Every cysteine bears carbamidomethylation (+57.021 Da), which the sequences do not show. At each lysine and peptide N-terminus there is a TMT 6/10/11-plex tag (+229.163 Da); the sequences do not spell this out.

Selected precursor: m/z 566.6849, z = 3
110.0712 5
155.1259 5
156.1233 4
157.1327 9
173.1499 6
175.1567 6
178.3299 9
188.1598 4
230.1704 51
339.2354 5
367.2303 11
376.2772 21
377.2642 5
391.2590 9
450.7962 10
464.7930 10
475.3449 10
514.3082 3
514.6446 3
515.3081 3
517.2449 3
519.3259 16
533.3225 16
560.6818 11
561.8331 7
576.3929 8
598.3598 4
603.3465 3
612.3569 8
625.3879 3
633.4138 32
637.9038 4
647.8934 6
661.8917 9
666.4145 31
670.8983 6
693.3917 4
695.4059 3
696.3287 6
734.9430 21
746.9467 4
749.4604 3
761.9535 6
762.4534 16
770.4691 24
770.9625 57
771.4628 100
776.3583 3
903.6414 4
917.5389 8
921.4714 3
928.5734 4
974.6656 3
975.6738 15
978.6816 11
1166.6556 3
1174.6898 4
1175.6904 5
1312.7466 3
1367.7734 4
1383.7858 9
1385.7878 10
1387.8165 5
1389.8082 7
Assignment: HGKFHGTVK 0.99
Modifications: only the fixed ones
Formula: C70[13C]12H131N18[15N]3O17
Theoretical neutral mass: 1697.0345 Da
Precursor mass error: -1.0 ppm
Intensity explained: 41%
Bonds covered: 8 of 8
Source protein: Glyceraldehyde-3-phosphate dehydrogenase (GAPDH, P04406)
Residues: 53-61
Observed mass: 1697.033 Da
Fragment ions:
Imm-H: 110.0712
tag ion: 230.1704
a1: 339.2354
b1: 367.2303
y1: 376.2772
b3++: 391.2590
b4++: 464.7930
y2: 475.3449
b5++: 533.3225
precursor-H2O+++: 560.6818
b6++: 561.8331
y3: 576.3929
b7-H2O++: 603.3465
b7++: 612.3569
y4: 633.4138
y7++: 637.9038
b8++: 661.8917
y8++: 666.4145
y5: 770.4691
y6: 917.5389
b4: 928.5734

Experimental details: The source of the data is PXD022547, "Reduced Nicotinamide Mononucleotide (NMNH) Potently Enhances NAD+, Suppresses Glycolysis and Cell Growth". This one is from Homo sapiens. The protease used was trypsin. Spectra from Orbitrap Fusion Lumos, fragmentation method HCD.